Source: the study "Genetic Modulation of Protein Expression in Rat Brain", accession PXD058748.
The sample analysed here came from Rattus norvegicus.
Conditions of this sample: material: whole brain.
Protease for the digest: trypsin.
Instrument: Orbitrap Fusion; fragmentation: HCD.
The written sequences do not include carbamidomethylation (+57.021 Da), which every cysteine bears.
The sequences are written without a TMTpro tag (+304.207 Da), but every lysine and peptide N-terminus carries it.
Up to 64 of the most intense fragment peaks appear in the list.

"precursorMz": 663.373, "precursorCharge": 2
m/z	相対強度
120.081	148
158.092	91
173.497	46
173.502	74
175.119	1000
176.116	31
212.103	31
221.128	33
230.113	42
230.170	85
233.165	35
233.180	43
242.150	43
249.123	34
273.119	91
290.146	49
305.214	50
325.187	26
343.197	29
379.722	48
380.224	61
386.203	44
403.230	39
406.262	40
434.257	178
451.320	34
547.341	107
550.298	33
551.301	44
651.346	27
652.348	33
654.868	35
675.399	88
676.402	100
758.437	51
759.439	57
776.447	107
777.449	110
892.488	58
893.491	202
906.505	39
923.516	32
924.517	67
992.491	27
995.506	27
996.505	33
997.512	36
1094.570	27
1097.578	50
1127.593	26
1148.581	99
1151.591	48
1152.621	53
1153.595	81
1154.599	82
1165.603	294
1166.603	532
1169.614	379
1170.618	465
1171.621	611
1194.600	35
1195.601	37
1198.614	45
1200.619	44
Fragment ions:
- 175.12: y(1) +R
- 290.15: y(2) +D
- 403.23: y(3) +I
- 550.30: y(4) +F
- 651.35: y(5) +T
- 892.49: y(7) +LQ
- 434.26: b(1) +E
- 547.34: b(2) +L
- 675.40: b(3) +Q
- 776.45: b(4) +T
- 923.52: b(5) +F
- 158.09: y(1)-NH3
- 273.12: y(2)-NH3
- 386.20: y(3)-NH3
- 758.44: b(4)-H2O
- 406.26: a(1)
- 325.19: internal-LQT-H2O
- 343.20: internal-LQT
- 120.08: imm. F
- 305.21: intact tag
Suggested sequence: ELQTFIDR
Certainty: 99%
Competing matches: none in contention
Calculated monoisotopic mass: 1324.7312 Da
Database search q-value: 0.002
From protein: MTCL family member 3 (Mtcl3, A0ABK0L8H3)
Protein positions: 881-888
Protein's organism: Rattus norvegicus
Neutral mass: 1324.731 Da
Stretches of unproven order: none